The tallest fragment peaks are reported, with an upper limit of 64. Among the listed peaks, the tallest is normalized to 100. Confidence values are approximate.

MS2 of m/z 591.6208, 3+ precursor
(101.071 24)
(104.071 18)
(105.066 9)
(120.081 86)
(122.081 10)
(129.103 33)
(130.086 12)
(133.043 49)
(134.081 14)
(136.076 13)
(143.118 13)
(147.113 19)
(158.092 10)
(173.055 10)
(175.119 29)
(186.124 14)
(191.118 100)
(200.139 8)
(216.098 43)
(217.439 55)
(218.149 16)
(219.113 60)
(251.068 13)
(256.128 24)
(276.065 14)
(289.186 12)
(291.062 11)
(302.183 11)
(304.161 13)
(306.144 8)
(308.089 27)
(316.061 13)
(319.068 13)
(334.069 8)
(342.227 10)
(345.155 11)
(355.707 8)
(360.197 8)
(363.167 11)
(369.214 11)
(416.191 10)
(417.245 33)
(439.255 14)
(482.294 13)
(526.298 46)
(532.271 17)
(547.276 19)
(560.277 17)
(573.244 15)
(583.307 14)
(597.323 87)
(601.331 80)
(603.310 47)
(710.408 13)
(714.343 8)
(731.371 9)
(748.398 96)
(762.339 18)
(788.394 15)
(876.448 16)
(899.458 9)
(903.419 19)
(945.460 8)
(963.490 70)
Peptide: (+57.02)-TPLIDLC(+57.02)DGQADQAAK (prob. 0.70)
Precursor neutral mass: 1771.841 Da
Identified fragments:
101.07 → imm(Q)
129.10 → y1-H2O+
130.09 → y1-NH3+
133.04 → imm(C(cam))
147.11 → y1+
200.14 → y2-H2O+
218.15 → y2+
256.13 → b2+
289.19 → y3+
369.21 → b3+
417.25 → y4+
439.26 → internal-PLID
482.29 → b4+
532.27 → y5+
597.32 → b5+
603.31 → y6+
710.41 → b6+
714.34 → y7-NH3+
731.37 → y7+
788.39 → y8+
903.42 → y9+

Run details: The analysed material came from Homo sapiens. The sample: material: CD4+ T helper cells (TH0 culture); treatment: UV crosslinking; extract: oligo-dT RNA interactome capture eluate, RNase treated. Enzyme: trypsin. MS2 spectra: HCD, acquired on Q Exactive HF.